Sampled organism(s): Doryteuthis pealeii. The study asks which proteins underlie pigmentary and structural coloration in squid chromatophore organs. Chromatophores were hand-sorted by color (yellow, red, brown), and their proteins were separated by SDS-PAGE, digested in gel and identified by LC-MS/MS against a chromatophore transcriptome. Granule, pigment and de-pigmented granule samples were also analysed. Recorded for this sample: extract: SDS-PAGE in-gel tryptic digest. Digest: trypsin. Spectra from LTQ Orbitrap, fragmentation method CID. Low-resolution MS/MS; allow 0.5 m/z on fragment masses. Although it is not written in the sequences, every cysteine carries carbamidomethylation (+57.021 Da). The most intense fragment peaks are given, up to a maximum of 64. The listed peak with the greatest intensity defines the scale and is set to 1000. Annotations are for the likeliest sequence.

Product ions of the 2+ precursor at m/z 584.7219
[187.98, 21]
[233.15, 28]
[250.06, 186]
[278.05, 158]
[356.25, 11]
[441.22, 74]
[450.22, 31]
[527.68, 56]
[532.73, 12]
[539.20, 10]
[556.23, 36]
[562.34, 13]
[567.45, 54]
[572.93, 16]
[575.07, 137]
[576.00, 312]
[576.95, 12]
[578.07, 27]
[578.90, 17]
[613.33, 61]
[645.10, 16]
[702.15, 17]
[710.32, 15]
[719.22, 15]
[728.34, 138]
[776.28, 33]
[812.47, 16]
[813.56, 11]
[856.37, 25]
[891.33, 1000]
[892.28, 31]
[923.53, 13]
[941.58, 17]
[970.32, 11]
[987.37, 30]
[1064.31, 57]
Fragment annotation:
450.22: y3+ +HMY
613.33: y4+ +Y
728.34: y5+ +D
891.33: y6+ +Y
527.68: y7++ +Y
278.05: b2+ +NY
441.22: b3+ +Y
556.23: b4+ +D
856.37: b6+ +YH
987.37: b7+ +M
710.32: y5-H2O+
250.06: a2+
576.00: parent-H2O++
892.28: y6+ isotope
Matches:
1. NYYDYHMY 99%
Mods: none
Chemical formula: C55H65N11O16S
Calculated mass: 1167.4331 Da
Precursor error: -3.3 ppm
Bonds covered: 7 of 7
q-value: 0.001
Stretches of unproven order: none